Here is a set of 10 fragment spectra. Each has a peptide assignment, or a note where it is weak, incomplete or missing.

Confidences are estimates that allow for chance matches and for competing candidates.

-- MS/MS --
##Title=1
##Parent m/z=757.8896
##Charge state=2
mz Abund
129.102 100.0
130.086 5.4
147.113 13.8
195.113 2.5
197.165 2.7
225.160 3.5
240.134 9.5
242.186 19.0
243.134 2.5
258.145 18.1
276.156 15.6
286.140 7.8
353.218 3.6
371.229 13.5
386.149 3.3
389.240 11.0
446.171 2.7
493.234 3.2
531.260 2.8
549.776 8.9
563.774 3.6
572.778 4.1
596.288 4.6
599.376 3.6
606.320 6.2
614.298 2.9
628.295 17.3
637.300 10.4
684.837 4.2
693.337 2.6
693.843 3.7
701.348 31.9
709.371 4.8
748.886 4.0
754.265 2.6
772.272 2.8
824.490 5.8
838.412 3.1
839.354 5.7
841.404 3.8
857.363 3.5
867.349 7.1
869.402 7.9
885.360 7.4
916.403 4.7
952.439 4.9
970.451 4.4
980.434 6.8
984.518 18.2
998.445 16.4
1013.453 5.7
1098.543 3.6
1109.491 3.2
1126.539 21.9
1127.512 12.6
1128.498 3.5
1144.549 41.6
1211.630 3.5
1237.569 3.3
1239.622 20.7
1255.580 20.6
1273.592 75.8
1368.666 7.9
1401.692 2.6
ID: no confident match

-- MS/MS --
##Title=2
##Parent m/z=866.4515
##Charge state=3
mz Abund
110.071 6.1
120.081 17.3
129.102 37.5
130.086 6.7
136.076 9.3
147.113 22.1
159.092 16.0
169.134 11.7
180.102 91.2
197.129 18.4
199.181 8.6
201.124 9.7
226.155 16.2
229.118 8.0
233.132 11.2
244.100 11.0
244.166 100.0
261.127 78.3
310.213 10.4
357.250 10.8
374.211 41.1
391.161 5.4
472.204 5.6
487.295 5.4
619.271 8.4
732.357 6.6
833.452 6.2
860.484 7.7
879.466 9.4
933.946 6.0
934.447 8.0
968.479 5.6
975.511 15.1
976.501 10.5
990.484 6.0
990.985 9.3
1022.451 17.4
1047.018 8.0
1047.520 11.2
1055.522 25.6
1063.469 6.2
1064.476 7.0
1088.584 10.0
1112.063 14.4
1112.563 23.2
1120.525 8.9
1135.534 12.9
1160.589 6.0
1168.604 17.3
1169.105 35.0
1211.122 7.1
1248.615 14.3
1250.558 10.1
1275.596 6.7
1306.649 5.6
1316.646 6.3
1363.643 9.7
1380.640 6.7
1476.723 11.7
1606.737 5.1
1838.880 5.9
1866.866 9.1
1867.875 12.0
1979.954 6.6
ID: IM(ox)LISNEDREYKIDIENFLPK as its M+1 isotope [confident, 99%]
Peaks accounted for: F immonium = 120.081, y1-H2O = 129.102, y1-NH3 = 130.086, Y immonium = 136.076, y1 = 147.113, b2-CH4SO = 197.129, int IS = 201.124, y2-H2O = 226.155, int ID = 229.118, a2 = 233.132, y2 = 244.166, b2 = 261.127, b3-CH4SO = 310.213, y3 = 357.250, b3 = 374.211, int ENF = 391.161, int DIEN = 472.204, b4 = 487.295, y7 = 860.484, y8 = 975.511, y8 iso1 = 976.501, b17++ = 1047.018, b17++ iso1 = 1047.520, y17++ = 1055.522, y18++ = 1112.063, y18++ iso1 = 1112.563, b18++ = 1120.525, y19++ = 1168.604, y19++ iso1 = 1169.105, b11-CH4SO = 1316.646, b11-NH3 = 1363.643, b11 = 1380.640

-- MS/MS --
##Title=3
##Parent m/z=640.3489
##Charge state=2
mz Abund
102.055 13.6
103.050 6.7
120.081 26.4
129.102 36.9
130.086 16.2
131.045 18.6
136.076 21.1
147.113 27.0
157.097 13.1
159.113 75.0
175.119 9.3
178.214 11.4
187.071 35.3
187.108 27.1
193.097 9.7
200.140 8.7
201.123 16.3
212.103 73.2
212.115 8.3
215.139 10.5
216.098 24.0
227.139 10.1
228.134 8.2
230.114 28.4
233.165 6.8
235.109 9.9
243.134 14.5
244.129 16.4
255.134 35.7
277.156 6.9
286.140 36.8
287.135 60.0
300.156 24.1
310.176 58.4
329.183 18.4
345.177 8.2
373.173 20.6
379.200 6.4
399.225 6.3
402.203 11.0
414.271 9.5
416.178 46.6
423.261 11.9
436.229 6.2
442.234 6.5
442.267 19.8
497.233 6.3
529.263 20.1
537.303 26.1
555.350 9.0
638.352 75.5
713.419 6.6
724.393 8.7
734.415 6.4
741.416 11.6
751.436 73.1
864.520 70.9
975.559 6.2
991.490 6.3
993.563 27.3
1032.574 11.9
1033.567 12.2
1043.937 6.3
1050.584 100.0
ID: (ac)-SVGELLTNIYK as its M+1 isotope [probable, 90%]
Peaks accounted for: a1 = 102.055, y1-H2O = 129.102, y1-NH3 = 130.086, Y immonium = 136.076, y1 = 147.113, int VG = 157.097, int GE = 187.071, int NI-CO = 200.140, a2 = 201.123, int LT = 215.139, int TN = 216.098, int NI = 228.134, int EL = 243.134, int IY = 277.156, b3 = 286.140, int GEL = 300.156, y2 = 310.176, int LTN = 329.183, int VGEL = 399.225, y3 = 423.261, int LLTN = 442.267, y4 = 537.303, y5 = 638.352, b7-H2O = 724.393, y6-NH3 = 734.415, y6 = 751.436, y7 = 864.520, y8-H2O = 975.559, y8 = 993.563, y9-H2O = 1032.574, y9-NH3 = 1033.567, y9 = 1050.584

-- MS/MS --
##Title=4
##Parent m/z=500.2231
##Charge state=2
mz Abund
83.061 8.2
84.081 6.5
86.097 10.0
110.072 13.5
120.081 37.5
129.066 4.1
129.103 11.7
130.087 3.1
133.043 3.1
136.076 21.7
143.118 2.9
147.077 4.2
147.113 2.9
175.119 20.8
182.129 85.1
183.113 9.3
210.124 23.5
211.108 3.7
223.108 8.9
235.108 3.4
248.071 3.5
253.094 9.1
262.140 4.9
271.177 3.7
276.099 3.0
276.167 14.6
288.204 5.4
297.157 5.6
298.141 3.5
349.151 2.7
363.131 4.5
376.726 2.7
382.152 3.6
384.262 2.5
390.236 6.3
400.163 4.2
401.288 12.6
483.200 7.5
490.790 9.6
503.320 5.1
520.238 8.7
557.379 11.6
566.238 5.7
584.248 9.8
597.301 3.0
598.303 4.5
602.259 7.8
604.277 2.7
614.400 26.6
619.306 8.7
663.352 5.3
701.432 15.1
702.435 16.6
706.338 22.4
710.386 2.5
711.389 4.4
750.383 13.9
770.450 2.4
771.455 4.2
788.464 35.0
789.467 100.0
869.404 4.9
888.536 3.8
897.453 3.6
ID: (ac)-SYSVEDTR as its M+1 isotope [probable, 90%]
Peaks accounted for: Y immonium = 136.076, y1 = 175.119, y2 = 276.167, y4 = 520.238, y5 = 619.306, y6 = 706.338, y7 = 869.404

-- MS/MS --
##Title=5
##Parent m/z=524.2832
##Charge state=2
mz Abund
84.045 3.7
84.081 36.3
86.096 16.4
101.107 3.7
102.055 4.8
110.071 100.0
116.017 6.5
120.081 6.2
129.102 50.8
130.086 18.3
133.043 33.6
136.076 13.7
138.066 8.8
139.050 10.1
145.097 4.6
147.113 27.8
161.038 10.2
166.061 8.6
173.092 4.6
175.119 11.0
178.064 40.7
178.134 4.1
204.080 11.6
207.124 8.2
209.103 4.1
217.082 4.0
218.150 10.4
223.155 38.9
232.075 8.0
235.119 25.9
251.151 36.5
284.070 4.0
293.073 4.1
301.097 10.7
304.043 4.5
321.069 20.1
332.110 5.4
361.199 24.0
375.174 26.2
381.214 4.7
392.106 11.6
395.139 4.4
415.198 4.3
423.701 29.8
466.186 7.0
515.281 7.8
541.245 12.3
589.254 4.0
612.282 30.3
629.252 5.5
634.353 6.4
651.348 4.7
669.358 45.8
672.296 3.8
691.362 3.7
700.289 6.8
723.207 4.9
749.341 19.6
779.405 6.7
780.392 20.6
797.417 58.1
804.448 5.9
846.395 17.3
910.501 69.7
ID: HLM(ox)GIVFSK [probable, 90%]
Peaks accounted for: K-NH3 immonium = 84.081, L/I immonium = 86.096, K immonium = 101.107, H immonium = 110.071, F immonium = 120.081, y1-H2O = 129.102, y1-NH3 = 130.086, y1 = 147.113, a2 = 223.155, b2 = 251.151, y3 = 381.214, parent-H2O++ = 515.281, y7-H2O = 779.405, y7-NH3 = 780.392, y7 = 797.417, y8 = 910.501

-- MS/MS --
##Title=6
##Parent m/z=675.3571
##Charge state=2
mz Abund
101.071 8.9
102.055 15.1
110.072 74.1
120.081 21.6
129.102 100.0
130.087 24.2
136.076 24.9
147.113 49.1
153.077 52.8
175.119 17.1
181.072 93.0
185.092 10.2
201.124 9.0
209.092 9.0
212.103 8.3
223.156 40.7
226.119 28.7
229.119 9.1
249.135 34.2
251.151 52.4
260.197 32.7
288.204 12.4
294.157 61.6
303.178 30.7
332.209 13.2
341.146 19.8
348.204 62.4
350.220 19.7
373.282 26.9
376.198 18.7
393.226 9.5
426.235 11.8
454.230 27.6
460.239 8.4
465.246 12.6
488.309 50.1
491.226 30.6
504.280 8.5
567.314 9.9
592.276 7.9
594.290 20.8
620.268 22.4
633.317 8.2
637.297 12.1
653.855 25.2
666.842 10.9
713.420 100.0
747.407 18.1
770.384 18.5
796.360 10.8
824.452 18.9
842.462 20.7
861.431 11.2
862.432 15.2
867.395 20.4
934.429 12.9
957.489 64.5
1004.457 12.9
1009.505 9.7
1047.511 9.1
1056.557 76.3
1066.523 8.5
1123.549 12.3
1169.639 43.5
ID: (ac)-HLVDEPQN(deam)LIK as its M+1 isotope [probable, 85%]; alternatively other [unlikely, 15%]
Peaks accounted for: Q immonium = 101.071, E immonium = 102.055, H immonium = 110.072, y1-H2O = 129.102, y1-NH3 = 130.087, y1 = 147.113, y2 = 260.197, int PQN(deam) = 341.146, y3 = 373.282, int PQN(deam)L = 454.230, y4 = 488.309, int PQN(deam)LI = 567.314, y6 = 713.420, y7-H2O = 824.452, y7 = 842.462, y8 = 957.489, y9 = 1056.557, y10 = 1169.639

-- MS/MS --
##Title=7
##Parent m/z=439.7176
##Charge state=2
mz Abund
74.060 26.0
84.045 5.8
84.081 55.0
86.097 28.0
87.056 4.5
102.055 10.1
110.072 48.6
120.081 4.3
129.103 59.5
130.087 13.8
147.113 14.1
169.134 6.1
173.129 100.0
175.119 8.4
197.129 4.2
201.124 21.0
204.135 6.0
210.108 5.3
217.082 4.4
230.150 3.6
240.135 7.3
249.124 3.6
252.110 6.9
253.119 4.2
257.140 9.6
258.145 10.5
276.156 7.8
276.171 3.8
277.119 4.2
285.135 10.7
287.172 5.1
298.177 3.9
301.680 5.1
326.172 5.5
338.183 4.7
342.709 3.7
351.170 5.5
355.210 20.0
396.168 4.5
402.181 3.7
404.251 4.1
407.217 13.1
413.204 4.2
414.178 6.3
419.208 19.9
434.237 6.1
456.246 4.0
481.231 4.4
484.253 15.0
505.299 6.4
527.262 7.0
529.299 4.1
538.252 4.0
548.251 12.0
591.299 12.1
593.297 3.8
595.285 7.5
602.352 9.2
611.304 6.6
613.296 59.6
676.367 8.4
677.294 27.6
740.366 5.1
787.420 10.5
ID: HFEIM(ox)GK as its M+1 isotope [confident, 99%]
Peaks accounted for: E-H2O immonium = 84.045, K-NH3 immonium = 84.081, L/I immonium = 86.097, E immonium = 102.055, H immonium = 110.072, F immonium = 120.081, y1-H2O = 129.103, y1-NH3 = 130.087, y1 = 147.113, y2 = 204.135, a2 = 257.140, b2 = 285.135, y3-CH4SO = 287.172, y3 = 351.170, b3-H2O = 396.168, parent-CH4SO++ = 407.217, b3 = 414.178, b4 = 527.262, y5-CH4SO = 529.299, y5 = 593.297, y6-CH4SO = 676.367, y6 = 740.366

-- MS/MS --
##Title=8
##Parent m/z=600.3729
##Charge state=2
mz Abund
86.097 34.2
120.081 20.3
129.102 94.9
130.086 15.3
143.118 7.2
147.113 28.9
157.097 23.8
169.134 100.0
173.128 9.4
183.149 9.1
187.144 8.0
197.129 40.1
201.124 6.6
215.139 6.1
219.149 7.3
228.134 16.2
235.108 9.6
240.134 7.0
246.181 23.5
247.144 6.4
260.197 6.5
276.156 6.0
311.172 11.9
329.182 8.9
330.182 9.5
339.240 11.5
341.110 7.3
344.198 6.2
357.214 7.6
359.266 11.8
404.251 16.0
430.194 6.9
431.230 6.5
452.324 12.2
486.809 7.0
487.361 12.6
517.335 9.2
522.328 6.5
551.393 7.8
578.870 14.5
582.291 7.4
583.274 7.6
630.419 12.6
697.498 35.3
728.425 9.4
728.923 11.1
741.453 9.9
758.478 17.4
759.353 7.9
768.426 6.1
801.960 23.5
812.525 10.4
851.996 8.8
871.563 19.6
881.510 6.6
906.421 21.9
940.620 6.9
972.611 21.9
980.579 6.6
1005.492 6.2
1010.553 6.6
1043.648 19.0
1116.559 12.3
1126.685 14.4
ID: (ac)-LATLQLIKEK as its M+1 isotope [probable, 90%]
Peaks accounted for: L/I immonium = 86.097, y1-H2O = 129.102, y1-NH3 = 130.086, y1 = 147.113, y2 = 276.156, y3 = 404.251, y8++ = 486.809, y4 = 517.335, y9++ = 522.328, y5 = 630.419, y6-NH3 = 741.453, y6 = 758.478, y7 = 871.563, y8 = 972.611, y9 = 1043.648

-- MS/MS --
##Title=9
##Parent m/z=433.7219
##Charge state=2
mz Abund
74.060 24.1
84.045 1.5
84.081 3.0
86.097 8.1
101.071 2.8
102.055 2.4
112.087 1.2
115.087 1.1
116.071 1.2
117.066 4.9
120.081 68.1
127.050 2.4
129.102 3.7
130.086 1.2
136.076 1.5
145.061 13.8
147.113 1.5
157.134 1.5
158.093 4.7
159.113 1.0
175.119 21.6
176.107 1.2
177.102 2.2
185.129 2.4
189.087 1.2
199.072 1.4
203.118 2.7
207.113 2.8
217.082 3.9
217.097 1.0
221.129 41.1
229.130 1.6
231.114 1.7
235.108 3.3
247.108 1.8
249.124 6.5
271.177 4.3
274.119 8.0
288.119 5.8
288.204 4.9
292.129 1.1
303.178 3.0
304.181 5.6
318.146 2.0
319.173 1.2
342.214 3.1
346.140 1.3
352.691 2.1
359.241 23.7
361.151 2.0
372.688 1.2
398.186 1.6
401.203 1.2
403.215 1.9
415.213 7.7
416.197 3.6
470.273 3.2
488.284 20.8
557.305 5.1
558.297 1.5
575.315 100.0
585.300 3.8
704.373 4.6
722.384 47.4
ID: (ac)-TFSEAIR as its M+1 isotope [probable, 90%]
Peaks accounted for: T immonium = 74.060, E-H2O immonium = 84.045, L/I immonium = 86.097, E immonium = 102.055, R-NH3 immonium = 112.087, a1 = 116.071, F immonium = 120.081, int AI-CO = 157.134, y1-NH3 = 158.093, y1 = 175.119, int AI = 185.129, int SE-CO = 189.087, int SE-H2O = 199.072, int FS-CO = 207.113, int SE = 217.082, int FS-H2O = 217.097, int FS = 235.108, y2-NH3 = 271.177, int SEA = 288.119, y2 = 288.204, y3-NH3 = 342.214, y6-H2O++ = 352.691, y3 = 359.241, int SEAI = 401.203, y4-H2O = 470.273, y4 = 488.284, y5-H2O = 557.305, y5 = 575.315, y6-H2O = 704.373, y6 = 722.384

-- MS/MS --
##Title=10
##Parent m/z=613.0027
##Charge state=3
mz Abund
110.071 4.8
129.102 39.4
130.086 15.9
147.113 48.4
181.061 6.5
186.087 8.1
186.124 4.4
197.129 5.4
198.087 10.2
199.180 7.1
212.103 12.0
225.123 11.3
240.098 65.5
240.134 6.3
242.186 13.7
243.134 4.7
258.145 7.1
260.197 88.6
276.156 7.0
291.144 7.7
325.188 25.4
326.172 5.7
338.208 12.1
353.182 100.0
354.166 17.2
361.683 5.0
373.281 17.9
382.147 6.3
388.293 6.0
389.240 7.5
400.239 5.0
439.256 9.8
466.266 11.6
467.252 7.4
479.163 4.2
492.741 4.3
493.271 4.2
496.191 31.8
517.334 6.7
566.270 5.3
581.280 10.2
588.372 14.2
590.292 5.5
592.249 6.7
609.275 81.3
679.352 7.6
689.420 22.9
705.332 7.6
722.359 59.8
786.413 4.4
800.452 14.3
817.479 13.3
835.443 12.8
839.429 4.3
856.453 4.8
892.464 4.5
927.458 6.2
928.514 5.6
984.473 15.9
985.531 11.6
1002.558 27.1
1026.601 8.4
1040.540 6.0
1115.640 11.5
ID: (ac)-N(deam)SHNIIIGQQTAEKLK [possible, 55%]; alternatively (ac)-NSHN(deam)IIIGQQTAEKLK [unlikely, 35%]
The doubt is over which residue is modified.
Peaks accounted for, assuming the first: H immonium = 110.071, y1-H2O = 129.102, y1-NH3 = 130.086, y1 = 147.113, int GQ = 186.087, int EK-H2O = 240.134, y2-H2O = 242.186, int EK = 258.145, y2 = 260.197, b6++ = 361.683, y3 = 388.293, y7-H2O++ = 400.239, b4-NH3 = 479.163, y9-NH3++ = 493.271, b4 = 496.191, y4 = 517.334, b10-NH3++ = 566.270, y5 = 588.372, b5-NH3 = 592.249, b5 = 609.275, y6 = 689.420, b6-NH3 = 705.332, b6 = 722.359, y7-NH3 = 800.452, y7 = 817.479, b7 = 835.443, b8 = 892.464, y8-NH3 = 928.514, y9-NH3 = 985.531, y9 = 1002.558, y10 = 1115.640

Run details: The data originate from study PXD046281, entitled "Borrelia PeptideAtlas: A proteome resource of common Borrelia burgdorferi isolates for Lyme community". Organism(s): Borreliella burgdorferi. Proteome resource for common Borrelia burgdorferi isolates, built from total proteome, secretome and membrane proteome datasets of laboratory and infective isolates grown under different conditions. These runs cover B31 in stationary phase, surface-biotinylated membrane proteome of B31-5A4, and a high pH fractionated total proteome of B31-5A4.